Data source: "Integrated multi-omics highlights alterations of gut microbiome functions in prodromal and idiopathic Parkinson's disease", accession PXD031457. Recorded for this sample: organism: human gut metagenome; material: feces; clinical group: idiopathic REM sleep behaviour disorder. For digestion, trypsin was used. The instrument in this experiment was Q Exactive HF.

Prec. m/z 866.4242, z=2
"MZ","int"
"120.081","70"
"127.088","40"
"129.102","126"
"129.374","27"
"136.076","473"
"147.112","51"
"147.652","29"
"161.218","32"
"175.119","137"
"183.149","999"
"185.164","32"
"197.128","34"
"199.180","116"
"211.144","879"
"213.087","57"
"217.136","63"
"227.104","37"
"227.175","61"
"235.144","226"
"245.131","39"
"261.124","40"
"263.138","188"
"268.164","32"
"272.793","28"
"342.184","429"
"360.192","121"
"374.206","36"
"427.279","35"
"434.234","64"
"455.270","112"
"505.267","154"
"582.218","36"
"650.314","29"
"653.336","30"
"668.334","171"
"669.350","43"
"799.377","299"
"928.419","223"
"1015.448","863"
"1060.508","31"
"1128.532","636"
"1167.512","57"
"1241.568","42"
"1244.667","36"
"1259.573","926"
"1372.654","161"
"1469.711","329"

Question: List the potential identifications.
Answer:
1. VYPIMLSEMYASATR, probability 0.99

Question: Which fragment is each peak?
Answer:
175.119,y1 +R
434.234,y4 +SAT
505.267,y5 +A
668.334,y6 +Y
799.377,y7 +M
928.419,y8 +E
1015.448,y9 +S
1128.532,y10 +L
1259.573,y11 +M
1372.654,y12 +I
1469.711,y13 +P
263.138,b2 +VY
360.192,b3 +P
1241.568,y11-H2O
245.131,b2-H2O
342.184,b3-H2O
235.144,a2
183.149,internal-PI-CO
211.144,internal-PI
261.124,internal-YP
374.206,internal-YPI
455.270,internal-PIML
136.076,imm. Y

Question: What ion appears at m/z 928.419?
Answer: m/z 928.419 = y8; the last 8 residues (EMYASATR), charge 1+.

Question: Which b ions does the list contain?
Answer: b2 and b3.

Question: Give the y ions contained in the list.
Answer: y1, y4, y5, y6, y7, y8, y9, y10, y11, y12 and y13.

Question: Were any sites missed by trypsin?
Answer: None were missed.